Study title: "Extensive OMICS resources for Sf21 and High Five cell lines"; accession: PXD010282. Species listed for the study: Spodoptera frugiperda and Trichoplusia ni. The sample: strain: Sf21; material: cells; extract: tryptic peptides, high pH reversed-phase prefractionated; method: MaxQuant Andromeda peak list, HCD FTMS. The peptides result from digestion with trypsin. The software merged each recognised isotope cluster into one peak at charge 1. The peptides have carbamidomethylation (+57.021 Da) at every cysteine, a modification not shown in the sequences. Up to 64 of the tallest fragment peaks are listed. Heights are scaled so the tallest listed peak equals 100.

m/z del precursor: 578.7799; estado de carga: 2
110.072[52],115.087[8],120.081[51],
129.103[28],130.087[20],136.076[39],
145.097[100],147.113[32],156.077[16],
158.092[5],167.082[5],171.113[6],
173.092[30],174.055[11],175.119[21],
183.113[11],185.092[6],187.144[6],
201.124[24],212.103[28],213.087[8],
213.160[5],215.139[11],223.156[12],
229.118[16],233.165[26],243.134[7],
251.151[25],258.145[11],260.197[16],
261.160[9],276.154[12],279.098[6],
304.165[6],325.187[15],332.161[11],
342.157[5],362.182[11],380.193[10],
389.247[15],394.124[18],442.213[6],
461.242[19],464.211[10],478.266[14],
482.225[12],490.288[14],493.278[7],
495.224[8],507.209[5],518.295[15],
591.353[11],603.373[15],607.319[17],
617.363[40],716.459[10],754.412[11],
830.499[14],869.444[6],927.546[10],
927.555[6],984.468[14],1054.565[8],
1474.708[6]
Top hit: TADDYLW[Dioxidation]LK
Estimated confidence: probable
Modifications: dioxidation on W7 | Elemental formula: C53H77N11O18 | Theoretical neutral mass: 1155.5448 Da | Precursor mass error: +0.4 ppm | Matched intensity: 36% | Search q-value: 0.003 | Neutral mass: 1155.545 Da | Residues whose order the peaks leave open: T1-A2
Assigned peaks: 129.10 = y1-H2O; 130.09 = y1-NH3; 136.08 = imm(Y); 145.10 = a2; 147.11 = y1; 173.09 = b2; 260.20 = y2; 394.12 = internal DDY; 461.24 = y3-NH3; 478.27 = y3; 495.22 = internal YLW[Dioxidation]; 507.21 = internal DDYL; 591.35 = y4; 754.41 = y5; 869.44 = y6; 984.47 = y7